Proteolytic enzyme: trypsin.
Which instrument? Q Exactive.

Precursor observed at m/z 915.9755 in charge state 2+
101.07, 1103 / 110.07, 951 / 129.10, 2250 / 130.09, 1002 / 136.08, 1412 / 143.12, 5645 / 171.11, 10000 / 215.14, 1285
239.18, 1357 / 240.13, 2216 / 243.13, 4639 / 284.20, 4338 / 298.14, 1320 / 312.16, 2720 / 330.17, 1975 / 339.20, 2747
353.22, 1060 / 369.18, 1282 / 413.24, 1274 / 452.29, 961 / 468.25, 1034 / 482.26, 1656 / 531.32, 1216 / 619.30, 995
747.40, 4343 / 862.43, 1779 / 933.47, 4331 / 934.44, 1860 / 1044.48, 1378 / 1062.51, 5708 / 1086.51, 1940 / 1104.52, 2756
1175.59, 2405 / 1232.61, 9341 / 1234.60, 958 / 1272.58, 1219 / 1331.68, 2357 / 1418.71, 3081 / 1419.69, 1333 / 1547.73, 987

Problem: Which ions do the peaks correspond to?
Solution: 129.10: y1-18, 130.09: y1-17, 143.12: a2, 171.11: b2, 215.14: internal LE-28, 243.13: internal LE, 284.20: b3, 312.16: internal LES-18, 330.17: internal LES, 413.24: b4, 482.26: b5-18, 531.32: y4, 747.40: y6, 862.43: y7, 933.47: y8, 1062.51: y9, 1175.59: y10, 1232.61: y11, 1331.68: y12, 1418.71: y13

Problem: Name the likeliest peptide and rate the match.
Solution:
1. AVLESVGIEADSERLDK - almost certain

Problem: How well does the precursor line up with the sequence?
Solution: Error in ppm: -0.3 (calculated m/z 915.9758).

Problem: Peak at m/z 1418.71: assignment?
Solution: Identity of m/z 1418.71: y13 - the last 13 residues (SVGIEADSERLDK), charge 1+.

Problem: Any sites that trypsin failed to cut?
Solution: The sequence shows 1: after R14.

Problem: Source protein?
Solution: 60S acidic ribosomal protein P2 (NCU00979, Q7SGE3), residues 25 to 41.